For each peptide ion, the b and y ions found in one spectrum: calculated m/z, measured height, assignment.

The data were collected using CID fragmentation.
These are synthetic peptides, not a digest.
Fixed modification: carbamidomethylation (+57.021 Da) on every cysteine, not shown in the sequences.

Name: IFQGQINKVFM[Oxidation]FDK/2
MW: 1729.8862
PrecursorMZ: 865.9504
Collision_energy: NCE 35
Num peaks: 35
261.160 6 b2
262.140 11 y2
389.218 13 b3
409.208 41 y3
446.240 8 b4
465.264 2 b8^2
465.741 2 y7^2
514.798 4 b9^2
522.763 6 y8^2
556.244 37 y4
574.298 26 b5
588.332 4 b10^2
643.334 8 y10^2
661.850 6 b11^2
671.845 50 y11^2
687.382 40 b6
703.312 100 y5
735.874 45 y12^2
792.898 12 b13^2
801.425 20 b7
802.380 65 y6
809.408 43 y13^2
929.520 20 b8
930.475 40 y7
1028.589 100 b9
1044.518 93 y8
1157.602 59 y9
1175.657 58 b10
1285.661 12 y10
1322.693 24 b11
1342.682 64 y11
1469.761 13 b12
1470.741 25 y12
1584.788 29 b13
1617.809 1 y13

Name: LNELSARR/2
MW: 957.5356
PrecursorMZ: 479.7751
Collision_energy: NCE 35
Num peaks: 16
175.119 62 y1
228.134 40 b2
245.148 7 y4^2
301.690 100 y5^2
331.220 5 y2
357.177 72 b3
366.212 30 y6^2
402.257 13 y3
423.233 56 y7^2
489.289 21 y4
557.293 6 b5
602.373 24 y5
628.330 2 b6
731.416 12 y6
784.431 93 b7
845.459 2 y7

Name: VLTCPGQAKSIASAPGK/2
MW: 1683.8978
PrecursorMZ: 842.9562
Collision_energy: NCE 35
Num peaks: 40
301.187 57 y3
314.207 6 b3
372.224 11 y4
459.256 12 y5
465.274 1 y10^2
474.238 5 b4
478.255 1 b9^2
521.771 1 b10^2
529.304 1 y11^2
530.293 13 y6
571.291 1 b5
578.313 3 b11^2
606.341 48 y13^2
628.312 1 b6
643.377 6 y7
657.348 2 b13^2
686.356 44 y14^2
692.866 1 b14^2
730.409 21 y8
736.880 93 y15^2
741.393 3 b15^2
756.371 11 b7
769.903 13 b16^2
793.422 16 y16^2
827.408 8 b8
858.504 13 y9
929.541 21 y10
955.503 4 b9
1042.535 4 b10
1057.600 4 y11
1114.621 9 y12
1155.619 14 b11
1211.674 100 y13
1226.656 12 b12
1313.688 9 b13
1371.705 6 y14
1384.725 68 b14
1472.753 6 y15
1481.778 1 b15
1538.800 2 b16

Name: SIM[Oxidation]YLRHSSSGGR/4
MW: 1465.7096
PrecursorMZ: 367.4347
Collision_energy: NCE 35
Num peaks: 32
145.085 1 y3^2
175.119 1 y1
188.601 1 y4^2
201.123 6 b2
232.117 1 y5^2
232.140 1 y2
275.633 1 y6^2
281.811 1 y8^3
289.162 2 y3
319.506 1 y9^3
335.504 1 b8^3
344.162 1 y7^2
348.159 1 b3
373.860 1 y10^3
376.194 3 y4
390.707 1 b6^2
412.533 1 b11^3
422.872 100 y11^3
459.237 2 b7^2
460.566 10 y12^3
463.226 2 y5
478.755 1 y9^2
502.753 2 b8^2
511.222 1 b4
546.269 1 b9^2
550.258 1 y6
560.286 1 y10^2
589.785 1 b10^2
618.296 1 b11^2
633.804 1 y11^2
780.407 1 b6
917.466 1 b7